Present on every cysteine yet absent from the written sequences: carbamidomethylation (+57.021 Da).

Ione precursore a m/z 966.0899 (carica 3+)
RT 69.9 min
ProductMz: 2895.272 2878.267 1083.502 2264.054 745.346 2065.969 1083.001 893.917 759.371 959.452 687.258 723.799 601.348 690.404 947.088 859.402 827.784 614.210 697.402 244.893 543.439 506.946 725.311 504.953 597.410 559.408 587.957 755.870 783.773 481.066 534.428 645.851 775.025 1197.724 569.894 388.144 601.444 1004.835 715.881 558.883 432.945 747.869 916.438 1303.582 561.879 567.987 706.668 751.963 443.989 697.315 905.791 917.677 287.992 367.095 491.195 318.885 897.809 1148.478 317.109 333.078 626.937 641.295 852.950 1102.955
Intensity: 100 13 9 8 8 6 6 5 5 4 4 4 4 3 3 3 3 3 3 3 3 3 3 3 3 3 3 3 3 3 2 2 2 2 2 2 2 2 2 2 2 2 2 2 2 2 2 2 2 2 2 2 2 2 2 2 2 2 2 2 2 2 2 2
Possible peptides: none found

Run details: Sample source (organism): Arabidopsis thaliana. Experimental condition: material: flower buds; genotype: pPCNA1-PCNA1-TagRFP expressing; treatment: pull-down with RFP-Trap; extract: formaldehyde cross-linked RFP-Trap immunoprecipitate. Protein digestion was performed with trypsin. The spectra were recorded on timsTOF Pro 2.